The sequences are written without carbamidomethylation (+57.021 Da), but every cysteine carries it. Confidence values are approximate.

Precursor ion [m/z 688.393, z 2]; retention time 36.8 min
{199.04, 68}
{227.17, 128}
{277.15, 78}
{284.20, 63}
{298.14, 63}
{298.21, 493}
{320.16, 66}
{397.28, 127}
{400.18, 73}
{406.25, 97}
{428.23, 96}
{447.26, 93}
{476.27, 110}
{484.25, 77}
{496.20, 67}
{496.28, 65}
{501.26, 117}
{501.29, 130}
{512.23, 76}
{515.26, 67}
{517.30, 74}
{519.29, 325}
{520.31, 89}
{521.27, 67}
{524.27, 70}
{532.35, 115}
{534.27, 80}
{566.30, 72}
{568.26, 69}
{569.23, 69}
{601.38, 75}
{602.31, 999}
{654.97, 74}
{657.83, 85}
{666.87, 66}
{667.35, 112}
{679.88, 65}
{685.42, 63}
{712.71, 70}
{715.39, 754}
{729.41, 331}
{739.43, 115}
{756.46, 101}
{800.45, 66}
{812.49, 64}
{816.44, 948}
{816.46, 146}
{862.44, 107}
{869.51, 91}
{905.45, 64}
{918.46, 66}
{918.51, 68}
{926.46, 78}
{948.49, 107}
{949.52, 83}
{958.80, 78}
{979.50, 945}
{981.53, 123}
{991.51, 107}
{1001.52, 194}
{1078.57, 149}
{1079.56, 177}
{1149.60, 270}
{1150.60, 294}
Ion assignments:
  227.17 b2
  298.21 b3
  397.28 b4
  447.26 internal-LAVY
  484.25 internal-LPSW
  566.30 y10-H2O²⁺
  602.31 y5
  679.88 precursor-NH3²⁺
  715.39 y6
  756.46 b7-H2O
  816.44 y7
  979.50 y8
  1078.57 y9
  1149.60 y10
  1150.60 y10 M+1
Plausible peptides:
1) LLAVYTLPSWGR, 0.99
Bonds covered: 6 of 11; Neutral mass: 1374.771 Da

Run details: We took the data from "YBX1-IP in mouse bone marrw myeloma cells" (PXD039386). This one is from Mus musculus. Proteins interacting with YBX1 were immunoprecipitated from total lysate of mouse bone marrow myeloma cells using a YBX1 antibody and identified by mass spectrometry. Sample details: material: bone marrow myeloma cells; treatment: immunoprecipitation with anti-YBX1 antibody; extract: YBX1 immunoprecipitate, in-gel trypsin digest. Protease used: trypsin. Instrument and fragmentation method: Q Exactive HF, CID.